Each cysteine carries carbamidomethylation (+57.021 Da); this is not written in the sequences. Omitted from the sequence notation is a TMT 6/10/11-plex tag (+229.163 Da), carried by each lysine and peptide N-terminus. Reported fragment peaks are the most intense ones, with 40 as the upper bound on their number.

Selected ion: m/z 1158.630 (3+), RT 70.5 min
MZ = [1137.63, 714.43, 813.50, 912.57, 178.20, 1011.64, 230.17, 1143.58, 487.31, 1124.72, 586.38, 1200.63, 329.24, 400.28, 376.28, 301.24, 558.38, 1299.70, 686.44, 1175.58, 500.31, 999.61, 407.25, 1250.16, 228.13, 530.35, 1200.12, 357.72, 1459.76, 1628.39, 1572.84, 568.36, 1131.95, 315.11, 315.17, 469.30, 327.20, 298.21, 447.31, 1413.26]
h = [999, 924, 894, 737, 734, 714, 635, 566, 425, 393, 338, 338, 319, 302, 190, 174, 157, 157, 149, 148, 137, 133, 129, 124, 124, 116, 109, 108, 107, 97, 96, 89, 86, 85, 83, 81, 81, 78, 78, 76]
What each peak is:
228.13 internal VQ
230.17 intact tag
298.21 internal VVV
301.24 a1
315.11 internal PCG
315.17 internal SVQ
327.20 internal VQV
329.24 b1
376.28 y1
400.28 b2
447.31 y2
469.30 b3-H2O
487.31 b3
530.35 y3-CH4SO
558.38 a4
568.36 b4-H2O
586.38 b4
686.44 a5
714.43 b5
813.50 b6
912.57 b7
999.61 y7-CH4SO
1011.64 b8
1124.72 b9
1143.58 y19-CH4SO 2+
1175.58 y19 2+
1459.76 y11-CH4SO
1572.84 y12-CH4SO
Candidate: VASVQVVVIPCGITNALSEEDREALM(ox)AK
Chance of being right: 0.90
Matched intensity: 73%; Source protein: Bifunctional glutamate/proline--tRNA ligase (Eprs1, Q8CGC7); Residues the ladder does not order: P10-M26

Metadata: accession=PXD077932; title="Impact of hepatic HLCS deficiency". Species sampled: Mus musculus. Sample details: run type: fraction series; material: liver; genotype: Hlcs floxed; time: 24 h fasted; tmt mix: eGFP-injected control and iCre-injected Hlcs liver knockout; fraction: 8. The proteins were cleaved with trypsin. The peptide ions were fragmented by HCD; the mass spectrometer was Orbitrap Fusion Lumos.